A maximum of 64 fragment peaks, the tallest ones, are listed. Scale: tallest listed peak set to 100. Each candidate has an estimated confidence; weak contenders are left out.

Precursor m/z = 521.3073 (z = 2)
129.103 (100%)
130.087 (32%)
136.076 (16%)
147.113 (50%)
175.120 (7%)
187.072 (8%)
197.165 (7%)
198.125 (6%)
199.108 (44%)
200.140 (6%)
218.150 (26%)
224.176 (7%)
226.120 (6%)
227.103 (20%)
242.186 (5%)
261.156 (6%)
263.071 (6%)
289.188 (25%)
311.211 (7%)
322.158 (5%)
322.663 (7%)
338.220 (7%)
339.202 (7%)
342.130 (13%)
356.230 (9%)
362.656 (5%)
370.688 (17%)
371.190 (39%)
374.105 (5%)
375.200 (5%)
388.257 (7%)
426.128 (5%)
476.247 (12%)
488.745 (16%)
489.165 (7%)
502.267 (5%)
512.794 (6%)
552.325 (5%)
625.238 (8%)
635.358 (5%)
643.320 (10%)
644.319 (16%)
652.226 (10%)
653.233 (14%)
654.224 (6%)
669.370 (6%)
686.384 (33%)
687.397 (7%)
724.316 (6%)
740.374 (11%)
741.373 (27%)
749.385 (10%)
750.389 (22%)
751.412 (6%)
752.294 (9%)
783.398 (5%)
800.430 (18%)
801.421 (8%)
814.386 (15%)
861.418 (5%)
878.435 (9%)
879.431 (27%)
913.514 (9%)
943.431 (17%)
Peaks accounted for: 147.11 [y(1)] | 261.16 [y(2)] | 375.20 [y(3)] | 476.25 [y(4)] | 686.38 [y(6)] | 800.43 [y(7)] | 913.51 [y(8)] | 242.19 [b(2)] | 356.23 [b(3)] | 129.10 [y(1)-H2O] | 130.09 [y(1)-NH3] | 783.40 [y(7)-NH3] | 224.18 [b(2)-H2O] | 338.22 [b(3)-H2O] | 339.20 [b(3)-NH3] | 512.79 [precursor-NH3^2+]
Sequence: KLNPLTNNK
ID confidence: confident
Other possibilities: n/a
PTMs: none | Molecular formula: C45H80N14O14 | Error: +2.1 ppm | Share of listed intensity explained: 35% | Precursor neutral mass: 1040.600 Da | Stretches of unproven order: P4-L5

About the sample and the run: The biological source of the sample is Bombyx mori. Sample details: material: whole animal; time: pupa, day 3 post-pupation; stage: pupa. Proteolytic enzyme: trypsin. The peptide ions were fragmented by HCD; the mass spectrometer was Orbitrap Exploris 480.